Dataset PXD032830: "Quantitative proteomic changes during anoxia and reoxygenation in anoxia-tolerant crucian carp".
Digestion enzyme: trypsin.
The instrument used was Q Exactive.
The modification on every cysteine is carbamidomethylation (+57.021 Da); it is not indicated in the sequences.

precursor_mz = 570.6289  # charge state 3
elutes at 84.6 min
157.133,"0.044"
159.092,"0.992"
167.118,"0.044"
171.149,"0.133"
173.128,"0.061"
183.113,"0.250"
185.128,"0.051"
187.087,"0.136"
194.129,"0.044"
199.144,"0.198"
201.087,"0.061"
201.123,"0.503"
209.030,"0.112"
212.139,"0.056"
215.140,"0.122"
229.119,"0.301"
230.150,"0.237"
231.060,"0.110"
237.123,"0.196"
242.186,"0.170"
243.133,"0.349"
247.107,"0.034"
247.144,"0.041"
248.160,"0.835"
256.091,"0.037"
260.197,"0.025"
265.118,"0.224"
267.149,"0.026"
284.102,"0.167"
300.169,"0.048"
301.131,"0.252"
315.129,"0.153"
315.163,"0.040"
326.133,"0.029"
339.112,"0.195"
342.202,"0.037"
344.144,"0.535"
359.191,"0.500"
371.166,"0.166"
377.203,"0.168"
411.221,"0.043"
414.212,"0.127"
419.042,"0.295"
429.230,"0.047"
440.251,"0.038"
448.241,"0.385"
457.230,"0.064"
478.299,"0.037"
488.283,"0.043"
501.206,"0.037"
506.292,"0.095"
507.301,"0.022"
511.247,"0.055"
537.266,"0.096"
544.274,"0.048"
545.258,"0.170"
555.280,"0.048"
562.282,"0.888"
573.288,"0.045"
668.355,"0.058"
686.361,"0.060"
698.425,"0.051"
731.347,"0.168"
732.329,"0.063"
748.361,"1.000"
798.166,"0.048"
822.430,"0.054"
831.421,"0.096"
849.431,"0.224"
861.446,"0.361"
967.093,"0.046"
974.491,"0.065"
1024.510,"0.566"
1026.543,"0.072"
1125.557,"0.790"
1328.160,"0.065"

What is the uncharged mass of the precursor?
Neutral mass = 3 × (m/z − 1.00728) = 1708.865 Da.

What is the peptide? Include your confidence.
IDDLKTYLWNAETK
Reliability: very strong

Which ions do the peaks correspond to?
y6 = 748.361, immonium W = 159.092, y5 = 562.282, y2 = 248.160, y9 = 1125.557, y8 = 1024.510, b3 = 344.144, a2 = 201.123, y3-H2O = 359.191, y4 = 448.241, y7 = 861.446, b2 = 229.119, WN internal = 301.131, y2-H2O = 230.150, TY internal = 265.118, b7 = 849.431, TY-CO internal = 237.123, y5-NH3 = 545.258, LK internal = 242.186, y3 = 377.203, NAE internal = 315.129, LWN internal = 414.212, DD internal = 231.060, b7-H2O = 831.421, b4 = 457.230, AE internal = 201.087, b6-H2O = 668.355, LW internal = 300.169, y5-H2O = 544.274, WNAE internal = 501.206, TY-H2O internal = 247.107, b3-H2O = 326.133

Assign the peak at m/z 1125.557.
Ion y9 is the peak at m/z 1125.557: the last 9 residues (TYLWNAETK), charge 1+.